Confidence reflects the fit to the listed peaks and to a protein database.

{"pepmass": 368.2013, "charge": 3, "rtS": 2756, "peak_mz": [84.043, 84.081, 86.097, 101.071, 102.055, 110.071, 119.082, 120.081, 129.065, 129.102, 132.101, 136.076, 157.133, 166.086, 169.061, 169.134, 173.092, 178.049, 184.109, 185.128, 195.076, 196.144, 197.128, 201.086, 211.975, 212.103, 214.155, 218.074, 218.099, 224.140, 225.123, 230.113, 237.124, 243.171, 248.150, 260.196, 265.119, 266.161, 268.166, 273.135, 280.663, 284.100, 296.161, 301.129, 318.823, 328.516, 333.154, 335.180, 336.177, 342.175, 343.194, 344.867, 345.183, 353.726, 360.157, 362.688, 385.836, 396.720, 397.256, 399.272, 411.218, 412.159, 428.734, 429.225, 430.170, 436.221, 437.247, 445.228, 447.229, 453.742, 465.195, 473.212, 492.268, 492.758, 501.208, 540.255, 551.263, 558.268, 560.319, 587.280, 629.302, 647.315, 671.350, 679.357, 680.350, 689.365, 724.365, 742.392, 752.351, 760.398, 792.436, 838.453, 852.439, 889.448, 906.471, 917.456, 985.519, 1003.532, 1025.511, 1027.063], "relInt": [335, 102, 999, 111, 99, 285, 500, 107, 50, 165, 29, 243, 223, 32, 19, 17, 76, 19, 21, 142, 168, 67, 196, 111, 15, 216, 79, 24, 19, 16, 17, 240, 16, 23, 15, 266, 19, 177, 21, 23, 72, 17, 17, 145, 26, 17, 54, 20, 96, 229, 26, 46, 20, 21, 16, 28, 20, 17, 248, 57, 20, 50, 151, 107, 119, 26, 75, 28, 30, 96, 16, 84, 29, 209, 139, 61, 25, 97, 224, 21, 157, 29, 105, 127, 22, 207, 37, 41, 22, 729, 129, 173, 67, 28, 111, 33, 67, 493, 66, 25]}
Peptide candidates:
  TQLAEYHKL | confident, 99%
Modifications: none; Monoisotopic mass: 1101.5819 Da; Precursor mass error: +0.2 ppm; Explained intensity: 61%; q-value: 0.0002; Protein match: Kinetochore protein NDC80 homolog (NDC80, O14777); Order taken from the database: T1-Q2
Peak identities:
- 84.04: imm E-H2O
- 84.08: imm K-NH3
- 86.10: imm L/I
- 101.07: imm Q
- 102.06: imm E
- 110.07: imm H
- 132.10: y1
- 136.08: imm Y
- 157.13: internal LA-CO
- 173.09: internal AE-CO
- 185.13: internal LA
- 201.09: internal AE
- 212.10: b2-H2O
- 230.11: b2
- 243.17: y2-NH3
- 260.20: y2
- 266.16: internal HK
- 273.14: internal YH-CO
- 280.66: y4²⁺
- 301.13: internal YH
- 336.18: y5-H2O²⁺
- 343.19: b3
- 345.18: y5²⁺
- 397.26: y3
- 412.16: internal EYH-H2O
- 428.73: y7-NH3²⁺
- 429.23: internal YHK
- 430.17: internal EYH
- 437.25: y7²⁺
- 492.27: y8-H2O²⁺
- 492.76: y8-NH3²⁺
- 501.21: internal AEYH
- 558.27: internal EYHK
- 560.32: y4
- 671.35: y5-H2O
- 689.37: y5
- 742.39: y6-H2O
- 760.40: y6

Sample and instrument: The specimen is from Homo sapiens. The peptides under study were measured in the absence of a protease digestion step. Source instrument: orbitrap.